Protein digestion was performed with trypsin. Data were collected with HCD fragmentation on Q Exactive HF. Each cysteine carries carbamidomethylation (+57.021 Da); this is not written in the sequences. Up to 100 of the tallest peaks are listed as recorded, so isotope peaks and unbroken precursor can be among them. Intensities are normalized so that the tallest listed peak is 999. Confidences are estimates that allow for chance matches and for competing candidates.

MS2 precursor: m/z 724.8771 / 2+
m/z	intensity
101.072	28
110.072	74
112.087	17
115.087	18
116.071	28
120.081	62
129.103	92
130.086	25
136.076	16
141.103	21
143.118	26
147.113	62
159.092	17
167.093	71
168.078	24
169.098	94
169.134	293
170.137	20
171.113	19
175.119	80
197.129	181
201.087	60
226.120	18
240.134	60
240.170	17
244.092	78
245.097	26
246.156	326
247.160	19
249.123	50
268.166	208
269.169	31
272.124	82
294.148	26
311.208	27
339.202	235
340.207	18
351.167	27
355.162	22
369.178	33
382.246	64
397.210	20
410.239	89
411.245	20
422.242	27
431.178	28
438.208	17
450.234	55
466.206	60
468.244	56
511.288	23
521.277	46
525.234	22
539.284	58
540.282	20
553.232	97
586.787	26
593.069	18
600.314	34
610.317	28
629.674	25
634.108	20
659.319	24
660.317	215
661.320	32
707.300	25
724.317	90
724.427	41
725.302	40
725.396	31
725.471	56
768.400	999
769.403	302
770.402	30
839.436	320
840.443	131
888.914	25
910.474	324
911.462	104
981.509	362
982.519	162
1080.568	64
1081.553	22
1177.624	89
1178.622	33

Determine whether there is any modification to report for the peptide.
None to report.

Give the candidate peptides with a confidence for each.
EAAPVAAAPAPAADAR (prob. 0.99)

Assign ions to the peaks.
* 112.087 = immonium R-NH3
* 141.103 = int AP-CO
* 143.118 = int VA-CO
* 169.098 = int AP
* 169.134 = int PV-CO
* 170.137 = int PV-CO 13C
* 171.113 = int VA
* 175.119 = y1
* 197.129 = int PV
* 201.087 = b2
* 240.134 = int AAP
* 246.156 = y2
* 247.160 = y2 13C
* 268.166 = int APV
* 269.169 = int APV 13C
* 272.124 = b3
* 339.202 = int AAPV
* 340.207 = int AAPV 13C
* 351.167 = b4-H2O
* 355.162 = int PAAD
* 369.178 = b4
* 410.239 = int PVAAA
* 411.245 = int PVAAA 13C
* 450.234 = b5-H2O
* 468.244 = b5
* 511.288 = a6
* 521.277 = b6-H2O
* 539.284 = b6
* 540.282 = b6 13C
* 600.314 = y6
* 610.317 = b7
* 768.400 = y8
* 769.403 = y8 13C
* 770.402 = y8 13C2
* 839.436 = y9
* 840.443 = y9 13C
* 910.474 = y10
* 981.509 = y11
* 982.519 = y11 13C
* 1080.568 = y12
* 1177.624 = y13
* 1178.622 = y13 13C

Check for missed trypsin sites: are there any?
Missed sites: 0.